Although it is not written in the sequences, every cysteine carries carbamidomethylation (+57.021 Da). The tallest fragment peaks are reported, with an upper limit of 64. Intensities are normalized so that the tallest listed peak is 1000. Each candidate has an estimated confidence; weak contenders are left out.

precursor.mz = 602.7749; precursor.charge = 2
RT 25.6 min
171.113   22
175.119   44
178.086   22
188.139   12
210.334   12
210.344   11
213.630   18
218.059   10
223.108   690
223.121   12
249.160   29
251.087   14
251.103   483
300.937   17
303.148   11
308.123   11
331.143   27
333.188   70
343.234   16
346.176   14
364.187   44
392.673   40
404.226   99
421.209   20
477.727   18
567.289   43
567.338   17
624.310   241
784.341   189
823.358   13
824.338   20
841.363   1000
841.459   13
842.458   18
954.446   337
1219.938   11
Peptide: SYIGCGYAGTR
Assignment confidence: 99%
PTMs: only the fixed ones | Chemical formula: C51H77N15O17S | Explained intensity: 93% | Observed mass: 1203.535 Da | Stretches of unproven order: S1-Y2, G9-T10
Marked peaks: 175.12 -> y(1) | 333.19 -> y(3) | 404.23 -> y(4) | 567.29 -> y(5) | 624.31 -> y(6) | 784.34 -> y(7) | 392.67 -> y(7)^2 | 841.36 -> y(8) | 954.45 -> y(9) | 477.73 -> y(9)^2 | 251.10 -> b(2) | 364.19 -> b(3) | 421.21 -> b(4) | 823.36 -> y(8)-18 | 824.34 -> y(8)-17 | 346.18 -> b(3)-18 | 223.11 -> a(2) | 171.11 -> int. IG | 218.06 -> int. GC | 331.14 -> int. IGC

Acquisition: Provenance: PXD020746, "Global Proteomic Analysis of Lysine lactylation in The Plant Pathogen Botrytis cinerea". The sample: organism: Botrytis cinerea; strain: B05.10; material: mycelium; genotype: wild type; medium: YEPD; extract: anti-lactyllysine enriched tryptic peptides. The peptides result from digestion with trypsin. Instrument and fragmentation method: Q Exactive HF, HCD.